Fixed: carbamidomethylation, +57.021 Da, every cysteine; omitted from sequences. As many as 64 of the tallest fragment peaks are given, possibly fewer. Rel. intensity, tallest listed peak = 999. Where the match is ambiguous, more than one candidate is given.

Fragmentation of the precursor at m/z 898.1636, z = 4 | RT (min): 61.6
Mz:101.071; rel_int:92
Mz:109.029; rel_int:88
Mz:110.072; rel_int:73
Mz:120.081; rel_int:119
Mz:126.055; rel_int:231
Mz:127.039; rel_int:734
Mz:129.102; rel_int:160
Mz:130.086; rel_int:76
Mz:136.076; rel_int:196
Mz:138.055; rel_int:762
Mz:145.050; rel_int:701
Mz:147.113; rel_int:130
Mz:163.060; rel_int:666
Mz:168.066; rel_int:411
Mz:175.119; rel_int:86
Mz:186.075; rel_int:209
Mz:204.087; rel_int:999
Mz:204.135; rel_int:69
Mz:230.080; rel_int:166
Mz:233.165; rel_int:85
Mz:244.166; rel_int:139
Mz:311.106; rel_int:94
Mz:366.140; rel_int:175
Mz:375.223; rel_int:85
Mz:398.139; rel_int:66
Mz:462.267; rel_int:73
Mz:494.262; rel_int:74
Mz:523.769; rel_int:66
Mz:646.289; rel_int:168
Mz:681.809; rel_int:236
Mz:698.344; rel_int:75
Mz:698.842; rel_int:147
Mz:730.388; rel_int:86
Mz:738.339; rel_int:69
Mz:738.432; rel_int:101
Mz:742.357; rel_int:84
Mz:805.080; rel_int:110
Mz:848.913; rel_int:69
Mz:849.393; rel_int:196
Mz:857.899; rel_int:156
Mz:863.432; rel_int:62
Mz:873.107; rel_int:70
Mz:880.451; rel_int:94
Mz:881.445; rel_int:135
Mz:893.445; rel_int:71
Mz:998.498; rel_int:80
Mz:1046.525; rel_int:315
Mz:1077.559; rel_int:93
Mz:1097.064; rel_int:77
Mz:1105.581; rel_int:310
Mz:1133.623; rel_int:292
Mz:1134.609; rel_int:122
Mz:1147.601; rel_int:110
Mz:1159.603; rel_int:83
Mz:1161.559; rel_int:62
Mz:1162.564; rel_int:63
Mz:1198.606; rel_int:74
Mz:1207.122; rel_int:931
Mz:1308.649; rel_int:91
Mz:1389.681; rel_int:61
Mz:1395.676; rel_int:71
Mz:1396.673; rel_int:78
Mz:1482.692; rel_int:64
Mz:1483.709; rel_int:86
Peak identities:
m/z 204.087: HexNAc
m/z 1207.122: Y1^2
m/z 138.055: HexNAc fragment
m/z 168.066: HexNAc-2H2O
m/z 1105.581: Y0^2
m/z 186.075: HexNAc-H2O
m/z 136.076: imm Y
m/z 366.140: HexHexNAc
m/z 129.102: y1-18
m/z 147.113: y1
m/z 120.081: imm F
m/z 805.080: Y1^3
m/z 1077.559: y9
m/z 1308.649: Y2^2
m/z 730.388: y6
m/z 233.165: a2
m/z 130.086: y1-17
m/z 494.262: y4
m/z 110.072: imm H
m/z 893.445: y7
m/z 1389.681: Y3^2
Top candidate: FLTEVEKN[+1378.4757]ATALYHVEAFK as its M+1 isotope
Probability: 0.90
Calculated mass: 3587.6176 Da; Intensity explained: 44%; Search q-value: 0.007; Species: Homo sapiens; Observed mass: 3588.625 Da (M+1 peak); Order not fixed by the main ion series: F1-T10, A11-L12, H14-V15, E16-F18

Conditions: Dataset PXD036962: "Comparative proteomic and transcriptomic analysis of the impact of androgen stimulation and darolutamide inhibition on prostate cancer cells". The origin of the sample is Homo sapiens. Experimental condition: strain: VCaP; material: prostate cancer cell line. Protease used: trypsin. Run on Q Exactive Plus, fragmented with HCD.